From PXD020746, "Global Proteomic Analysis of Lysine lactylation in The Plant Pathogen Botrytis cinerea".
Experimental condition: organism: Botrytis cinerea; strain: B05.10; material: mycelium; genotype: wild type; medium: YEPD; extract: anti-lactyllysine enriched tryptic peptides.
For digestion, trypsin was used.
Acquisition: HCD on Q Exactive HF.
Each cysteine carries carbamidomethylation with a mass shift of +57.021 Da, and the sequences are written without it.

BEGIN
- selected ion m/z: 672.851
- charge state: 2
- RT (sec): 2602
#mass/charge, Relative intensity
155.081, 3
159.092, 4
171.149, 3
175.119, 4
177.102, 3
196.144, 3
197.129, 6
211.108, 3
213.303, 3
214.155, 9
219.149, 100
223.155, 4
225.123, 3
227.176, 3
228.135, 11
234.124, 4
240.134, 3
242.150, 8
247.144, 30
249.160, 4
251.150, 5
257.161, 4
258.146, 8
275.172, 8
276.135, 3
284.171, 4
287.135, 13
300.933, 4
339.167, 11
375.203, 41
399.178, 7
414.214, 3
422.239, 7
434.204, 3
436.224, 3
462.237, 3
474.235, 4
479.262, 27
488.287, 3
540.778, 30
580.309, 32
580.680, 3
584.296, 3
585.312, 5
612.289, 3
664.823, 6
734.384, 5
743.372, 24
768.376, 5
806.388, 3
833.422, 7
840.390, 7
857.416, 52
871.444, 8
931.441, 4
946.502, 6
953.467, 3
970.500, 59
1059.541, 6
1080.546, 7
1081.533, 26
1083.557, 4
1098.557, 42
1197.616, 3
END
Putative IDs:
1. FVQLNYTGFQK: high, 99%
Formula: C64H93N15O17; Share of listed intensity explained: 75%; Bonds covered: 8 of 10; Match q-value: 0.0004
Fragment matches: y(2) 275.172, y(3) 422.239, y(4) 479.262, y(5) 580.309, y(6) 743.372, y(7) 857.416, y(8) 970.500, y(9) 1098.557, b(2) 247.144, b(3) 375.203, b(4) 488.287, y(2)-H2O 257.161, y(2)-NH3 258.146, y(4)-NH3 462.237, y(7)-NH3 840.390, y(8)-NH3 953.467, y(9)-H2O 1080.546, y(9)-NH3 1081.533, y(9)-H2O^2 540.778, a(2) 219.149, int(QL-CO) 214.155, int(VQ) 228.135, int(QL) 242.150, int(FQ) 276.135, int(TGFQ) 434.204